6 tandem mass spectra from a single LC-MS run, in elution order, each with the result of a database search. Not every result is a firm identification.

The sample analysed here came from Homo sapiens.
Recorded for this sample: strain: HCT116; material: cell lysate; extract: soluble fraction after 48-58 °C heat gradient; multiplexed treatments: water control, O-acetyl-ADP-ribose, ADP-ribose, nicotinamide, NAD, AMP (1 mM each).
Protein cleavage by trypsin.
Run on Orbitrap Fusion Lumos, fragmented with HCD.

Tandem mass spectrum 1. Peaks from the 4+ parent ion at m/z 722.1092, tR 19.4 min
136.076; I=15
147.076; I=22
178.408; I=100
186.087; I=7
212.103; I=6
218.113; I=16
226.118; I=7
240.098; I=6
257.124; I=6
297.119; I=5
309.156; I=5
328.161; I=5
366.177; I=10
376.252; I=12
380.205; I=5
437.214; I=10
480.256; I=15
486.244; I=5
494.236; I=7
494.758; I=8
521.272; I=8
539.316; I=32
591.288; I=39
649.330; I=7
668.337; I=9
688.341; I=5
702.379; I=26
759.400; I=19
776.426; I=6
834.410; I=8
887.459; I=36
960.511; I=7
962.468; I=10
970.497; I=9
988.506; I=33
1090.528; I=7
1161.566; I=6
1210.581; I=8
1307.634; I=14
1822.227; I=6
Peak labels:
| m/z | ion |
|---|---|
| 147.08 | y1 |
| 218.11 | y2 |
| 1210.58 | y11 |
| 1307.63 | y12 |
| 376.25 | b1 |
| 539.32 | b2 |
| 702.38 | b3 |
| 759.40 | b4 |
| 887.46 | b5 |
| 988.51 | b6 |
| 328.16 | y3-H2O |
| 970.50 | b6-H2O |
| 960.51 | a6 |
| 186.09 | int. GQ |
| 212.10 | int. GPG |
| 226.12 | int. PQ |
| 257.12 | int. QQ |
| 309.16 | int. PGPG |
| 366.18 | int. PGPGG |
| 437.21 | int. PGGPQ |
| 521.27 | int. PPPTQ |
| 649.33 | int. PPPTQQ |
| 136.08 | imm. Y |
Possible sequences:
1) [TMTpro]-AYYGQTPGPGGPQPPPTQQGQQQAQ: highly likely
Monoisotopic mass: 2884.4065 Da | Intensity explained: 57% | Backbone bonds with an ion: 10 of 24 | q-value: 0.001 | Protein: Far upstream element-binding protein 2 (KHSRP, Q92945) | Position in protein: 687-711 | Protein's organism: Homo sapiens | Precursor neutral mass: 2884.408 Da | Stretches of unproven order: P7-Q13, P15-Q23

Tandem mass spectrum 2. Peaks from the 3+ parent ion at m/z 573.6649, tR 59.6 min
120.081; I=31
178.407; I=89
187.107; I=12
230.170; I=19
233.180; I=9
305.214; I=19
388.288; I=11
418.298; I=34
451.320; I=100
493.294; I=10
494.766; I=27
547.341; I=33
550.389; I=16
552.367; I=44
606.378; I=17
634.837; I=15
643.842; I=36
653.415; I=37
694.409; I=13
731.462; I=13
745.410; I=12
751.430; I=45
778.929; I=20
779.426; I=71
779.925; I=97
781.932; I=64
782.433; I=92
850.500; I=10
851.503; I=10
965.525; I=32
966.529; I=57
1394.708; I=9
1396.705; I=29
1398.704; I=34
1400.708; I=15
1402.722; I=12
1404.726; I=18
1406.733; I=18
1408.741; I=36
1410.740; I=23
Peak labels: no ion series assigned
Possible sequences: no peptide assigned
Precursor neutral mass: 1717.973 Da

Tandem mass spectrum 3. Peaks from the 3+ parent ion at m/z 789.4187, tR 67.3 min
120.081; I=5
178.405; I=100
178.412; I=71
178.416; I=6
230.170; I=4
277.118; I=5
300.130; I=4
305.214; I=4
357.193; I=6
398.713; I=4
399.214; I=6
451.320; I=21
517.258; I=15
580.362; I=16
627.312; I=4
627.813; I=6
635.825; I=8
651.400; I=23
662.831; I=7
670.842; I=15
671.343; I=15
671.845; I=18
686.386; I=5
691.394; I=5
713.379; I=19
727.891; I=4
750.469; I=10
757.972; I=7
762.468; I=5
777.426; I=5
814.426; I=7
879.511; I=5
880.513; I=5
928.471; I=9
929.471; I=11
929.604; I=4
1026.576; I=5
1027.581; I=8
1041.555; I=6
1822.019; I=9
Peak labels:
| m/z | ion |
|---|---|
| 451.32 | y1 |
| 580.36 | y2 |
| 651.40 | y3 |
| 750.47 | y4 |
| 879.51 | y5 |
| 1026.58 | y6 |
| 517.26 | b2 |
| 713.38 | b4 |
| 814.43 | b5 |
| 928.47 | b6 |
| 1041.56 | b7 |
| 300.13 | int. NNA |
| 120.08 | imm. F |
| 305.21 | tag ion |
| 880.51 | y5 isotope |
| 929.47 | b6 isotope |
Possible sequences:
1) [TMTpro]-D[Dehydrated]DPVTNLNNAFEVAEK[TMTpro]: about even
2) [TMTpro]-DD[Dehydrated]PVTNLNNAFEVAEK[TMTpro]: about even
The peaks do not settle the modification site.
Protein: Alpha-actinin-4 (ACTN4, O43707) | Position in protein: 218-233 | Protein's organism: Homo sapiens | Precursor neutral mass: 2365.234 Da

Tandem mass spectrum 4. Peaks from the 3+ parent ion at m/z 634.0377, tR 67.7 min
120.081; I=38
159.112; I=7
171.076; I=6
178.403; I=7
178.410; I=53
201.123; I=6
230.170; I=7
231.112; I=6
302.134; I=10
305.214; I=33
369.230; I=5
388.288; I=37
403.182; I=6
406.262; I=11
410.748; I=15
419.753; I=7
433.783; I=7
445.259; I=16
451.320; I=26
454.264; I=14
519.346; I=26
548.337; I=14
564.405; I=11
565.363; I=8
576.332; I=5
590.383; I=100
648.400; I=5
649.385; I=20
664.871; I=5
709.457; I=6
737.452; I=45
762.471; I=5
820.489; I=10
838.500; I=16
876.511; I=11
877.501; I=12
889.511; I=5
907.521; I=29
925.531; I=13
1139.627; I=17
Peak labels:
| m/z | ion |
|---|---|
| 451.32 | y1 |
| 565.36 | y2 |
| 648.40 | y3 |
| 876.51 | y5 |
| 406.26 | b1 |
| 519.35 | b2 |
| 590.38 | b3 |
| 737.45 | b4 |
| 838.50 | b5 |
| 925.53 | b6 |
| 1139.63 | b8 |
| 548.34 | y2-NH3 |
| 820.49 | b5-H2O |
| 907.52 | b6-H2O |
| 709.46 | a4 |
| 302.13 | int. SVD |
| 403.18 | int. TSVD |
| 120.08 | imm. F |
| 305.21 | tag ion |
Possible sequences:
1) [TMTpro]-TLAFTSVDLT[Dehydrated]NK[TMTpro]: more likely than not
2) [TMTpro]-TLAFTSVD[Dehydrated]LTNK[TMTpro]: less likely
3) [TMTpro]-TLAFTS[Dehydrated]VDLTNK[TMTpro]: less likely
The peaks do not settle the modification site.
Protein: Acyl-coenzyme A thioesterase 13 (ACOT13, Q9NPJ3) | Position in protein: 112-123 | Protein's organism: Homo sapiens | Precursor neutral mass: 1899.091 Da

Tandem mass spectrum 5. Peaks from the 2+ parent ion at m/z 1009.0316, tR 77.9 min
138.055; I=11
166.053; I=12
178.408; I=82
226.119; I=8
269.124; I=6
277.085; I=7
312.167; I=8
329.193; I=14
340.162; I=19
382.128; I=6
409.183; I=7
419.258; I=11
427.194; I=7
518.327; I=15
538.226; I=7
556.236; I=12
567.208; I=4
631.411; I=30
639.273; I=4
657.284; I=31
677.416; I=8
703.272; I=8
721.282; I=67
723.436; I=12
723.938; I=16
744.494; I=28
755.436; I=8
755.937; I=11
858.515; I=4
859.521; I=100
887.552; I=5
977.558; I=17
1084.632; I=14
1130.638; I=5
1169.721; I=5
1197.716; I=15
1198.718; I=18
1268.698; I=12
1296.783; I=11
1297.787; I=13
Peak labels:
| m/z | ion |
|---|---|
| 166.05 | y1 |
| 382.13 | y3 |
| 567.21 | y6 |
| 721.28 | y8 |
| 419.26 | b1 |
| 518.33 | b2 |
| 631.41 | b3 |
| 744.49 | b4 |
| 859.52 | b5 |
| 1084.63 | b7 |
| 1197.72 | b8 |
| 1296.78 | b9 |
| 277.09 | y2-H2O |
| 657.28 | y8-CH4SO |
| 703.27 | y8-H2O |
| 1169.72 | a8 |
| 226.12 | int. PQ |
| 269.12 | int. PGGG |
| 340.16 | int. PGGGA |
| 427.19 | int. PGGGAS |
| 1198.72 | b8 isotope |
| 1297.79 | b9 isotope |
Possible sequences:
1) [TMTpro]-NVLLDPQLVPGGGASEM[Oxidation]: almost certain
Monoisotopic mass: 2016.0522 Da | Intensity explained: 64% | Backbone bonds with an ion: 11 of 16 | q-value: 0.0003 | Protein: T-complex protein 1 subunit gamma (CCT3, P49368) | Position in protein: 400-416 | Protein's organism: Homo sapiens | Precursor neutral mass: 2016.049 Da | Stretches of unproven order: P6-Q7, P10-G11, G12-A14, S15-E16

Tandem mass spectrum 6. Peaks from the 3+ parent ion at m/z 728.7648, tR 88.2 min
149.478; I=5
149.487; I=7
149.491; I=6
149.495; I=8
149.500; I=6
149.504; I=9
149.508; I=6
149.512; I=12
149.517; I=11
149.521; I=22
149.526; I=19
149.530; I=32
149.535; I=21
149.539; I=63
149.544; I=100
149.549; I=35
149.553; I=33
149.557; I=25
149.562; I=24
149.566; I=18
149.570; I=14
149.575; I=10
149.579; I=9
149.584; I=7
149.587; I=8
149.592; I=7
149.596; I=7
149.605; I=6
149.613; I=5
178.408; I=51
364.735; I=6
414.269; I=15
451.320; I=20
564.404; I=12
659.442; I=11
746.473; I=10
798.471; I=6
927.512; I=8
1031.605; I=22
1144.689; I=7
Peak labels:
| m/z | ion |
|---|---|
| 451.32 | y1 |
| 564.40 | y2 |
| 798.47 | y4 |
| 927.51 | y5 |
| 659.44 | b4 |
| 746.47 | b5 |
| 1031.61 | b8 |
| 1144.69 | b9 |
Possible sequences:
1) [TMTpro]-AIGLSVADLIESM[Oxidation]LK[TMTpro]: highly likely
Monoisotopic mass: 2183.2732 Da | Intensity explained: 14% | Backbone bonds with an ion: 8 of 14 | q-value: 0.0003 | Protein: L-lactate dehydrogenase B chain (LDHB, P07195) | Position in protein: 252-266 | Protein's organism: Homo sapiens | Precursor neutral mass: 2183.273 Da | Stretches of unproven order: A1-L4, V6-D8, S12-M13